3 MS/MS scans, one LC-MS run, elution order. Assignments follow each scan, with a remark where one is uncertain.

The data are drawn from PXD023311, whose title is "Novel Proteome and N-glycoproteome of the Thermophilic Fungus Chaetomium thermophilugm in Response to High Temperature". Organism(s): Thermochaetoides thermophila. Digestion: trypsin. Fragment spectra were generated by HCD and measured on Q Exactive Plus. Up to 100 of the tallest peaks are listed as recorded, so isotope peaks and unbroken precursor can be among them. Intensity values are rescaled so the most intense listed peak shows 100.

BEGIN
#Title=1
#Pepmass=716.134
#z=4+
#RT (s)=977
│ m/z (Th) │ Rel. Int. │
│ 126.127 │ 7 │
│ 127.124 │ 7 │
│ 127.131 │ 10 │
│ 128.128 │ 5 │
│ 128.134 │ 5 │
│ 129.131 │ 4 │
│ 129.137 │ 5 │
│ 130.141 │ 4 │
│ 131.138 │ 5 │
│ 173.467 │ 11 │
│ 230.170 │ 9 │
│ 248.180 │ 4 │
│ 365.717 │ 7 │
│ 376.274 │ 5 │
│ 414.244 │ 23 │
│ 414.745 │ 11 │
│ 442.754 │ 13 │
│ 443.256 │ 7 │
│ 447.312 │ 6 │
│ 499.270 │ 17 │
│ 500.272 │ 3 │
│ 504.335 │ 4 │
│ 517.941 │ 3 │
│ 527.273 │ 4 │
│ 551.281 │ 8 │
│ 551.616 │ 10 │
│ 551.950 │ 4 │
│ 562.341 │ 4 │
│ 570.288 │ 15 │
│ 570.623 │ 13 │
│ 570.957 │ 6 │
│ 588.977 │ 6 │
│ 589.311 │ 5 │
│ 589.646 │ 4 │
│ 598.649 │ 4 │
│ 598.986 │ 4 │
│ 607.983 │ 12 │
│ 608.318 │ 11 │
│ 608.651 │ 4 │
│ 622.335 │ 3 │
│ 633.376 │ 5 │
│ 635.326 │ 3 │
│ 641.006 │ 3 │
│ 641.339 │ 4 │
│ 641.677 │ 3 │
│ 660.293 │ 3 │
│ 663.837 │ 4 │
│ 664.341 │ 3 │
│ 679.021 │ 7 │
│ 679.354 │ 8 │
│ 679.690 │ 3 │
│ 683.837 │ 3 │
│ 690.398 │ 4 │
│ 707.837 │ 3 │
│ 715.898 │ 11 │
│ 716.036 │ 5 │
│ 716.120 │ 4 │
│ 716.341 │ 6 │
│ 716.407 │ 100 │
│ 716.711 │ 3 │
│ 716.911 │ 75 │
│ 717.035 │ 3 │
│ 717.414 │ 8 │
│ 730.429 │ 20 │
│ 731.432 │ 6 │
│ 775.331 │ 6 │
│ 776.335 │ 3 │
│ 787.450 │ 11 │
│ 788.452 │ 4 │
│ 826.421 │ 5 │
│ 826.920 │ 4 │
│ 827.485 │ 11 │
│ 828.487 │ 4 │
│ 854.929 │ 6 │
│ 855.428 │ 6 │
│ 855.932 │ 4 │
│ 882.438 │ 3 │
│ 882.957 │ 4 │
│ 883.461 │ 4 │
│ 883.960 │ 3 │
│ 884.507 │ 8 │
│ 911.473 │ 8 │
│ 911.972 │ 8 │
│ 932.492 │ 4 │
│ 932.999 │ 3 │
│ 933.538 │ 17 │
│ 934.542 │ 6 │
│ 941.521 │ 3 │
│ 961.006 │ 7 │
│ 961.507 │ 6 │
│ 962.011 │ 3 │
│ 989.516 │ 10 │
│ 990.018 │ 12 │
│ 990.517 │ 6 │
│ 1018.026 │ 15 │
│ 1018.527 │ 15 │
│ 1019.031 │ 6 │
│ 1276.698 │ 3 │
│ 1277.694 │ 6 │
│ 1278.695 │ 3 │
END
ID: [TMT6plex]-EGEDDHK[TMT6plex]GPVE[Carbamidomethyl]LVNPPADAK[TMT6plex] [0.60]; else [TMT6plex]-EGEDDH[Carbamidomethyl]K[TMT6plex]GPVELVNPPADAK[TMT6plex] [0.10]; else none of these [0.30]
The fragments leave the site open.
Annotation, assuming the first:
376.274	y1+
447.312	y2+
562.341	y3+
633.376	y4+
730.429	y5+
365.717	y5++
827.485	y6+
414.244	y6++
941.521	y7+
775.331	b5+
635.326	b7++
663.837	b8++
854.929	b11++
570.288	b11+++
911.473	b12++
607.983	b12+++
961.006	b13++
641.006	b13+++
1018.026	b14++
679.021	b14+++
230.170	whole tag
126.127	reporter
127.124	reporter
127.131	reporter
128.128	reporter
128.134	reporter
129.131	reporter
129.137	reporter
130.141	reporter
131.138	reporter
414.745	y6++ M+1
570.623	b11+++ M+1
570.957	b11+++ M+2
608.318	b12+++ M+1
608.651	b12+++ M+2
641.339	b13+++ M+1
641.677	b13+++ M+2
664.341	b8++ M+1
679.354	b14+++ M+1
679.690	b14+++ M+2
731.432	y5+ M+1
776.335	b5+ M+1
828.487	y6+ M+1
855.428	b11++ M+1
855.932	b11++ M+2
911.972	b12++ M+1
961.507	b13++ M+1
962.011	b13++ M+2
1018.527	b14++ M+1
1019.031	b14++ M+2

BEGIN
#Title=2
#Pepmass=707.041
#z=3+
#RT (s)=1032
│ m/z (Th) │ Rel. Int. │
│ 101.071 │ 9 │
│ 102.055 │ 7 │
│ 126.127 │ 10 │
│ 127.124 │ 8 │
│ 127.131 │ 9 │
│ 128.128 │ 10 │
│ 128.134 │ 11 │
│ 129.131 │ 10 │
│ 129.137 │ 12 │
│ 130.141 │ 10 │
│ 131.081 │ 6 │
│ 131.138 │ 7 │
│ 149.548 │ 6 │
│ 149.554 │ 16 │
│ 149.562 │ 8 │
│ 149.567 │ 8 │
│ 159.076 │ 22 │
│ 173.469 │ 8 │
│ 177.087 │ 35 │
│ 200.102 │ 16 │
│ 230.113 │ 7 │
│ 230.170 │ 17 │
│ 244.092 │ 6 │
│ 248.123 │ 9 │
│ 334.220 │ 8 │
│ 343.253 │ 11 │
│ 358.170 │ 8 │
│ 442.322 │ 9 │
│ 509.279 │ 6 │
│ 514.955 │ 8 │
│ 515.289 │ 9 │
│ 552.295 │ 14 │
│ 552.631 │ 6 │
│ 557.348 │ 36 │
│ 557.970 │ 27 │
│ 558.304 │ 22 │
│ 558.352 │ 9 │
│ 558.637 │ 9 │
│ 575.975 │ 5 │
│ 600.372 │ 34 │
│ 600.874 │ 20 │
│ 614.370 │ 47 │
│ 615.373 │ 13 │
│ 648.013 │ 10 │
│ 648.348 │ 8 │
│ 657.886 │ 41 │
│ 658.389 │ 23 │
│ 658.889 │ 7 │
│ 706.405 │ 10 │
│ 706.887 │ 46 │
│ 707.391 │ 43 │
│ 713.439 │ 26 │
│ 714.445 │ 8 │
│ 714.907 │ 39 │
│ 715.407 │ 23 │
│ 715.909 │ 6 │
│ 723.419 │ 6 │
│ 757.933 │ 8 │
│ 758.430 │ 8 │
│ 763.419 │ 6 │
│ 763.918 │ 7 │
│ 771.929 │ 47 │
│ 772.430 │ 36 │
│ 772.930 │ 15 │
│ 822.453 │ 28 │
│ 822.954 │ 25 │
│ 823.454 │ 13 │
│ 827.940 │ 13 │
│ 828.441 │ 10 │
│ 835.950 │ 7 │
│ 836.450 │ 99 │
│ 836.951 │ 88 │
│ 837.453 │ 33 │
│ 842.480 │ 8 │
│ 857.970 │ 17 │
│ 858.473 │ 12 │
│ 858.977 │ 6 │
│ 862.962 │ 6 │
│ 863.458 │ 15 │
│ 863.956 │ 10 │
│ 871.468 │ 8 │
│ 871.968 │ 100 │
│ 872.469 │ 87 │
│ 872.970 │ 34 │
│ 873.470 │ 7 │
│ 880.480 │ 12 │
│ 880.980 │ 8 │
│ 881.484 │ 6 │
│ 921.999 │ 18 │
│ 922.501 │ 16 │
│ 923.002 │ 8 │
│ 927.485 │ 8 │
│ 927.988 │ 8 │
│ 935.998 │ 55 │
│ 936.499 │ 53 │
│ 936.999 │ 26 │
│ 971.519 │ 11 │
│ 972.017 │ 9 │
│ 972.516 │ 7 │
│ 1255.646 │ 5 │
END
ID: [TMT6plex]-LVDGVEK[TMT6plex]DNNEAQASA as its M+1 isotope [0.99]
Modifications: a TMT 6/10/11-plex tag on the N-terminus and a TMT 6/10/11-plex tag on K7; Intensity explained: 73%
Annotation:
177.087	y2+
248.123	y3+
343.253	b1+
442.322	b2+
557.348	b3+
614.370	b4+
713.439	b5+
842.480	b6+
600.372	b7++
657.886	b8++
714.907	b9++
771.929	b10++
836.450	b11++
871.968	b12++
935.998	b13++
971.519	b14++
159.076	y2-H2O+
230.113	y3-H2O+
358.170	y4-H2O+
763.419	b10-NH3++
827.940	b11-NH3++
862.962	b12-H2O++
863.458	b12-NH3++
927.485	b13-NH3++
200.102	int. AQ
244.092	int. NE
101.071	Q immonium
102.055	E immonium
230.170	whole tag
126.127	reporter
127.124	reporter
127.131	reporter
128.128	reporter
128.134	reporter
129.131	reporter
129.137	reporter
130.141	reporter
131.138	reporter
558.352	b3+ M+1
600.874	b7++ M+1
615.373	b4+ M+1
658.389	b8++ M+1
658.889	b8++ M+2
714.445	b5+ M+1
715.407	b9++ M+1
715.909	b9++ M+2
763.918	b10-NH3++ M+1
772.430	b10++ M+1
772.930	b10++ M+2
828.441	b11-NH3++ M+1
836.951	b11++ M+1
837.453	b11++ M+2
863.956	b12-NH3++ M+1
872.469	b12++ M+1
872.970	b12++ M+2
873.470	b12++ M+3
927.988	b13-NH3++ M+1
936.499	b13++ M+1
936.999	b13++ M+2
972.017	b14++ M+1
972.516	b14++ M+2

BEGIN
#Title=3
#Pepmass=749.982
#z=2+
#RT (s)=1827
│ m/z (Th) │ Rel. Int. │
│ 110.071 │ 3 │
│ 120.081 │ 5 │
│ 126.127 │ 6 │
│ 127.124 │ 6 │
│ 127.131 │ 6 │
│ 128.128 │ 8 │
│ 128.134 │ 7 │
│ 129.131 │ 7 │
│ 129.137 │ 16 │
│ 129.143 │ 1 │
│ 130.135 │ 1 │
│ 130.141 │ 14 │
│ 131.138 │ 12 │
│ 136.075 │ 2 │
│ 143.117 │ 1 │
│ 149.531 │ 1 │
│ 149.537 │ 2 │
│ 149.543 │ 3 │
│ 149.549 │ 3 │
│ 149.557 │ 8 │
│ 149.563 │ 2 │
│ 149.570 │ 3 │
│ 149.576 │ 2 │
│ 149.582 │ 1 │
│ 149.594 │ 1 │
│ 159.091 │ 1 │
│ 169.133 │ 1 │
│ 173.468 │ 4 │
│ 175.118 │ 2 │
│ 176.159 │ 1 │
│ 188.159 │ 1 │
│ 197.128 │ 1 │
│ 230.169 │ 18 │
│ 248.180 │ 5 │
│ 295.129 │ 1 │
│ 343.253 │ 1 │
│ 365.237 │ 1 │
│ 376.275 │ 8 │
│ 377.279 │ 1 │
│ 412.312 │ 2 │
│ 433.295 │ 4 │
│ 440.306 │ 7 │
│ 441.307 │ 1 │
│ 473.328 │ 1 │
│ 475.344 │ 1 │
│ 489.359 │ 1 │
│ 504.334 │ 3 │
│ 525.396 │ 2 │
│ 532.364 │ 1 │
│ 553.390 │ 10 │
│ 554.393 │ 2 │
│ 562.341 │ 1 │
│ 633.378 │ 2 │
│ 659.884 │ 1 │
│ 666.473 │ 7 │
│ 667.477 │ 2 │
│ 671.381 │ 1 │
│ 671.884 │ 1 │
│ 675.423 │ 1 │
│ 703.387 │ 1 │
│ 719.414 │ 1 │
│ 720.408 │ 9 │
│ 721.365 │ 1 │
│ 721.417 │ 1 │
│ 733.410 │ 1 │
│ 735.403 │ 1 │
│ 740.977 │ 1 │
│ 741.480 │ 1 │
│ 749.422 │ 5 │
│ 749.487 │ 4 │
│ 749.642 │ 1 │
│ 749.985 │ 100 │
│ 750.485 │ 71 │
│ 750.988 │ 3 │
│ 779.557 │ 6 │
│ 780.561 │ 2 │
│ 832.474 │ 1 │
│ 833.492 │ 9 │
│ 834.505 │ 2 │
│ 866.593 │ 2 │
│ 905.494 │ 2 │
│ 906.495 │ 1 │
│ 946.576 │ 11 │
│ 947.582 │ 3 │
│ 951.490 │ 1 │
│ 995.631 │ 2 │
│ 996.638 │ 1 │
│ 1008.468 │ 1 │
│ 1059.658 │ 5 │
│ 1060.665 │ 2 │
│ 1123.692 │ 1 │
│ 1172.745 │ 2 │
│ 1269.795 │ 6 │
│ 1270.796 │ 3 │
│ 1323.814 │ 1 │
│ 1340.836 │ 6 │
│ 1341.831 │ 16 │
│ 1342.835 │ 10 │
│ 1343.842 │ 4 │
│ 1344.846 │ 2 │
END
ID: [TMT6plex]-PLILLSEQK[TMT6plex] [0.99]
Modifications: a TMT 6/10/11-plex tag on the N-terminus and a TMT 6/10/11-plex tag on K9; Intensity explained: 73%
Annotation:
376.275	y1+
504.334	y2+
633.378	y3+
720.408	y4+
833.492	y5+
946.576	y6+
1059.658	y7+
1172.745	y8+
440.306	b2+
553.390	b3+
666.473	b4+
779.557	b5+
866.593	b6+
995.631	b7+
1123.692	b8+
703.387	y4-NH3+
412.312	a2+
525.396	a3+
740.977	p-H2O++
749.985	p++
230.169	whole tag
126.127	reporter
127.124	reporter
127.131	reporter
128.128	reporter
128.134	reporter
129.131	reporter
129.137	reporter
129.143	reporter
130.135	reporter
130.141	reporter
131.138	reporter
377.279	y1+ M+1
441.307	b2+ M+1
554.393	b3+ M+1
667.477	b4+ M+1
721.417	y4+ M+1
741.480	p-H2O++ M+1
750.485	p++ M+1
750.988	p++ M+2
780.561	b5+ M+1
947.582	y6+ M+1
996.638	b7+ M+1
1060.665	y7+ M+1